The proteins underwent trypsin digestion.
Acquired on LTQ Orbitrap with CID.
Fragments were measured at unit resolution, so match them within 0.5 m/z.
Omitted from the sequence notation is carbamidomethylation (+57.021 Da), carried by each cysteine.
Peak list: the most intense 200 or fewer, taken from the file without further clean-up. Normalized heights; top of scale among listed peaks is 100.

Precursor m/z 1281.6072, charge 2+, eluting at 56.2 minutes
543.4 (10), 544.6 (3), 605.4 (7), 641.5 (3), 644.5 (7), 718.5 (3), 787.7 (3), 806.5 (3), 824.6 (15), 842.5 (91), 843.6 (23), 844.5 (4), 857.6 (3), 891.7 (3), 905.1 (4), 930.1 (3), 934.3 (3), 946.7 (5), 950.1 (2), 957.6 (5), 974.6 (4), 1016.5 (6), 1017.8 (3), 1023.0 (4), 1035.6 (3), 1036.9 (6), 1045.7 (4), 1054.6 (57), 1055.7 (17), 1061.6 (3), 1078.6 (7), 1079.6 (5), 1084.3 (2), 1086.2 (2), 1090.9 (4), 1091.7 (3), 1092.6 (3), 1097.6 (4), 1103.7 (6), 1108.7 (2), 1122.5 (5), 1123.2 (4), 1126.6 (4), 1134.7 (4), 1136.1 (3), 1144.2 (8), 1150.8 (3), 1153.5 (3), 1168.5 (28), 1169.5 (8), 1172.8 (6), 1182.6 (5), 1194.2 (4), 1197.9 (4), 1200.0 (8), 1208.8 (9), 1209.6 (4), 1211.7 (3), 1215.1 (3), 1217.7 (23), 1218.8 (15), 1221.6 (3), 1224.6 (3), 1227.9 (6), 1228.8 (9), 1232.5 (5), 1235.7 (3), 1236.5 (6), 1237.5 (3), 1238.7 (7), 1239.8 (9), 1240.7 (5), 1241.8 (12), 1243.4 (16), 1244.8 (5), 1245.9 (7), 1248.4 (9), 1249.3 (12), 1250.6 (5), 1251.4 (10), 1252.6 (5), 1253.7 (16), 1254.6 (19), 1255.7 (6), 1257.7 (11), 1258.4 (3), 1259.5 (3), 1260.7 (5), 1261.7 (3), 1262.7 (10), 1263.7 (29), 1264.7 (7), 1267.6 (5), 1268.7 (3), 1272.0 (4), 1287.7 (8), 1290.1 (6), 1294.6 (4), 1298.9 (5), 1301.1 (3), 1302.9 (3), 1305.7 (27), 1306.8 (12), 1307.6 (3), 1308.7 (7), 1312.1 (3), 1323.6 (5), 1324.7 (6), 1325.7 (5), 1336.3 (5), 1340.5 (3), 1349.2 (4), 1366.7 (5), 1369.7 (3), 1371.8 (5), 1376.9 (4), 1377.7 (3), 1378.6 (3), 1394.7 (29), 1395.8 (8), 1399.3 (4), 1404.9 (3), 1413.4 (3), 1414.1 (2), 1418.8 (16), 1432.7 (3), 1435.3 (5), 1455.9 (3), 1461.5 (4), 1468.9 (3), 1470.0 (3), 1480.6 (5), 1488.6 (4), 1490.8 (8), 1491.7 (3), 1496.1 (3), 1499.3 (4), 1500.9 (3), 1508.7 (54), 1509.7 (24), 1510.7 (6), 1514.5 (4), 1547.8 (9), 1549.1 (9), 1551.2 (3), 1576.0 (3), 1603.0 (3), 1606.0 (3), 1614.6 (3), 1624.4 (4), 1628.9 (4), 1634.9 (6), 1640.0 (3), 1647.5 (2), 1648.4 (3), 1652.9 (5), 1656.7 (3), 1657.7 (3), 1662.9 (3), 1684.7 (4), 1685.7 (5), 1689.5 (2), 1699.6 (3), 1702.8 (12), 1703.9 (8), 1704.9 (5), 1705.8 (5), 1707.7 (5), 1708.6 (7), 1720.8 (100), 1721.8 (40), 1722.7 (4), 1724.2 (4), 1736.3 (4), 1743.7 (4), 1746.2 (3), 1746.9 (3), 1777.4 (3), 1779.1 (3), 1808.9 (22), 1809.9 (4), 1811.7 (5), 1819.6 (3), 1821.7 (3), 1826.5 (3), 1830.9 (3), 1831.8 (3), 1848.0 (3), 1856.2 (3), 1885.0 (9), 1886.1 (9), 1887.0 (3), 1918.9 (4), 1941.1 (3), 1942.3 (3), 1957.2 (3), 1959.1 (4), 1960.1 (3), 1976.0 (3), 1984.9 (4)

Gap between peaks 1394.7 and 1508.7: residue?
It works out to 114.0, which fits asparagine (N) (residue mass 114.0).

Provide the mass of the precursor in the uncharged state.
Applying (m/z − 1.00728) × 2 yields 2561.200 Da.

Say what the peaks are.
[(543.4, "y5"), (644.5, "y6 +T"), (842.5, "y8 +PT"), (957.6, "y9 +D"), (1054.6, "y10 +P"), (1168.5, "y11 +N"), (1305.7, "y12 +H"), (1418.8, "y13 +I"), (1547.8, "y14 +E"), (1634.9, "y15 +S"), (1808.9, "y17 +SS"), (1257.7, "b12"), (1394.7, "b13 +H"), (1508.7, "b14 +N"), (1720.8, "b16 +PD"), (1918.9, "b18 +PT"), (1144.2, "b22++"), (1208.8, "b23++ +E"), (824.6, "y8-H2O"), (1287.7, "y12-H2O"), (1126.6, "b11-H2O"), (1702.8, "b16-H2O"), (544.6, "y5 iso1"), (843.6, "y8 iso1"), (1055.7, "y10 iso1"), (1169.5, "y11 iso1"), (1306.8, "y12 iso1"), (1395.8, "b13 iso1"), (1509.7, "b14 iso1"), (1809.9, "y17 iso1")]

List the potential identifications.
* SMTSSFLSSSEIHNPDPTTPLGEK, very strong